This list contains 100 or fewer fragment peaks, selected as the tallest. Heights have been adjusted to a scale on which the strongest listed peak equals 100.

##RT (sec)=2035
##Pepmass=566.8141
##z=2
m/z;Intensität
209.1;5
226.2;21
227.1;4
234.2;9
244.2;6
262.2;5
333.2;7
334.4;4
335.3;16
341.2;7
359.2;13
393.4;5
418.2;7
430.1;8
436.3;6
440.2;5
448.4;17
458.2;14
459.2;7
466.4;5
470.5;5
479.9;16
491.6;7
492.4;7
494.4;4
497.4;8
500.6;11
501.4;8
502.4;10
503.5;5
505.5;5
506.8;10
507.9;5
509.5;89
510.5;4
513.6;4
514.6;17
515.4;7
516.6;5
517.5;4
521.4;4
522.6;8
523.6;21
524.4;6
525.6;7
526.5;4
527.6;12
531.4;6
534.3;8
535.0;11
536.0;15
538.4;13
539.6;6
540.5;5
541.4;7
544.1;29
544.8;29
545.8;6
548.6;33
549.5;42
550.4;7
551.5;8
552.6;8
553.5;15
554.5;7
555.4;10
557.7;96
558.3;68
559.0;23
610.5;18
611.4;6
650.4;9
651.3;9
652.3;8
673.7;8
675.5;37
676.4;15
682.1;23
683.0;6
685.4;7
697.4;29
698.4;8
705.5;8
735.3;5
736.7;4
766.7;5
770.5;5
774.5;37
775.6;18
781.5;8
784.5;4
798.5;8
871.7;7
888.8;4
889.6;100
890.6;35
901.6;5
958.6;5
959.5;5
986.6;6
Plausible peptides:
1) DKDVNLLTSK (very strong)
Calculated monoisotopic mass: 1131.6136 Da | Matched intensity: 42% | From protein: Protein DltD (dltD, A0A9P3YS50) | Position in protein: 290-299 | Organism: Clostridioides difficile | Observed mass: 1131.614 Da
Annotated peaks: y8 (889.6), prec-H2O++ (557.7), y9++ (509.5), y6 (675.5), y7 (774.5), y8 isotope (890.6), b2-H2O (226.2), y7 isotope (775.6), y4 (448.4), y3 (335.3), y6 isotope (676.4), b4 (458.2), b3 (359.2), b5-NH3 (555.4), y2 (234.2), b7 (798.5), b7-NH3 (781.5), b6 (685.4), b3-H2O (341.2), b2 (244.2), b9 (986.6), b4-H2O (440.2)

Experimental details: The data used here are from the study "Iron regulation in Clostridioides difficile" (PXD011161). The biological material was derived from Clostridioides difficile 050-P50-2011. Recorded for this sample: material: cells (cytoplasmic proteome); genotype: wild type; treatment: high iron; dose: 15 µM iron; time: exponential growth phase; medium: Clostridium difficile minimal medium (CDMM). Digestion was done with trypsin. MS instrument: LTQ Orbitrap Elite | fragmentation: CID. Fragment m/z values are accurate only to about 0.5.